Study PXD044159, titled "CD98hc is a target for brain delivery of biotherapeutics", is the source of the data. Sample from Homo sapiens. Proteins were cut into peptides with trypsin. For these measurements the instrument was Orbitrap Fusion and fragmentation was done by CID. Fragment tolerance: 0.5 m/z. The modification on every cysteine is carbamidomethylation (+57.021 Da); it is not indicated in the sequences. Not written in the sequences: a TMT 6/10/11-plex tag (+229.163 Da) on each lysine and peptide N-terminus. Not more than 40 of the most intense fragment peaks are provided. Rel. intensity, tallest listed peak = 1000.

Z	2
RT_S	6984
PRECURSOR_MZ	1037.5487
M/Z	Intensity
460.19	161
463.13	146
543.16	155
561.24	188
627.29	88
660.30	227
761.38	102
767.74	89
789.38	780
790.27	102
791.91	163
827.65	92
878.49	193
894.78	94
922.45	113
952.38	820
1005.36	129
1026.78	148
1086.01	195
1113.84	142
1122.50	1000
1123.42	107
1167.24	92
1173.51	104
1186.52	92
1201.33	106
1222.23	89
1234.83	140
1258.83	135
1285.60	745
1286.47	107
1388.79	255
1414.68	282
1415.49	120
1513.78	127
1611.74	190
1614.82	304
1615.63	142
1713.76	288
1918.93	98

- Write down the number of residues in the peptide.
  Residue count: 14.

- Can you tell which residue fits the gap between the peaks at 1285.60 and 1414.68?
  The difference is 129.08, which corresponds to glutamate (E), residue mass 129.04.

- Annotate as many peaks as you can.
  1122.50 is y8, 952.38 is b6, 789.38 is b5, 1285.60 is y9, 1614.82 is y12, 1713.76 is y13, 1414.68 is y10, 660.30 is b4, 878.49 is y6, 1611.74 is b12, 561.24 is b3, 460.19 is b2, 543.16 is b3-H2O, 463.13 is y2, 1615.63 is y12 isotope, 1513.78 is y11, 1415.49 is y10 isotope, 1286.47 is y9 isotope, 1123.42 is y8 isotope, 761.38 is a5, 790.27 is b5 isotope

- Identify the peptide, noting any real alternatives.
    MVTVEYPFSEAQSK (prob. 0.99)

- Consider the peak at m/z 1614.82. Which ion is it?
  m/z 1614.82 represents y12, namely the last 12 residues (TVEYPFSEAQSK), charge 1+.

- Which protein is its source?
  von Willebrand factor (VWF, P04275), residues 1545 to 1558.

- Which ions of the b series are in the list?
  b2, b3, b4, b5, b6 and b12.